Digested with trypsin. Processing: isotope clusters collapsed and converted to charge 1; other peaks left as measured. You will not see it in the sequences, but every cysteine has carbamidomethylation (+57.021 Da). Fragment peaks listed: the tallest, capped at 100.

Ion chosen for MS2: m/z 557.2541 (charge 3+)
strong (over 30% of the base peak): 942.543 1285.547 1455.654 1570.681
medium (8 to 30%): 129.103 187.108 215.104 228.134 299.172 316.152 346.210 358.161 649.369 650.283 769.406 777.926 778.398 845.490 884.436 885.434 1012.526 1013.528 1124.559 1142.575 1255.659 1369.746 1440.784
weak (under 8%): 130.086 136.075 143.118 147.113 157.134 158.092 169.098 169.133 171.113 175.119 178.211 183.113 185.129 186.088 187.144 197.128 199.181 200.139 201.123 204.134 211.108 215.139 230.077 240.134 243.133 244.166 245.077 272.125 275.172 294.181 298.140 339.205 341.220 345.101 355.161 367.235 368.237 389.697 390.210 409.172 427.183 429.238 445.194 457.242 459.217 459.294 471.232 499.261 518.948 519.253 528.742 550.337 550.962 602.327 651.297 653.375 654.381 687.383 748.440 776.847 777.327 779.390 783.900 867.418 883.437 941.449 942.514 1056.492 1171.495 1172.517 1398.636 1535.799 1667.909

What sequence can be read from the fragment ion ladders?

Precursor m/z 557.2541, charge 3+, neutral mass 1668.740 Da.

Beginning at water plus a proton (19.018), read the y ions from the C-terminus:
y1 175.119: +156.101 = R
y3 390.210: +215.091 = a gap that could be N + T, or Q + S
y4 519.253: +129.043 = E
y5 650.283: +131.030 = M
y6 778.398: +128.115 = K
y7 941.449: +163.051 = Y
y8 1056.492: +115.043 = D
y10 1285.547: +229.055 = a gap that could be D + N
y11 1398.636: +113.089 = L/I
y12 1455.654: +57.018 = G
y13 1570.681: +115.027 = D
The whole peptide (MH+) lies 99.07 above the last y ion, matching V

b ladder from the N-terminus, baseline proton = 1.007:
b2 215.104: +214.097 = a gap that could be D + V
b3 272.125: +57.021 = G

Result: VDGL<gap 229.055>DYKME<gap 215.091>R, incomplete where a mass is shown. L is written for L/I.

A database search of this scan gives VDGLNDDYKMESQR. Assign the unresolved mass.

The gap of 229.055 is ND, calculated 229.070.
The gap of 215.091 is SQ, calculated 215.091.
Total: 1668.741 Da calculated, 1668.740 Da from the precursor.

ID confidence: 99%
Assigned peaks: 136.075 (imm Y); 158.092 (y1-NH3); 175.119 (y1); 187.108 (a2); 215.104 (b2); 272.125 (b3); 389.697 (y6++); 390.210 (y3); 471.232 (y7++); 519.253 (y4); 528.742 (y8++); 650.283 (y5); 776.847 (y13-H2O++); 777.327 (y13-NH3++); 778.398 (y6); 941.449 (y7); 1056.492 (y8); 1171.495 (y9); 1285.547 (y10); 1398.636 (y11); 1455.654 (y12); 1570.681 (y13)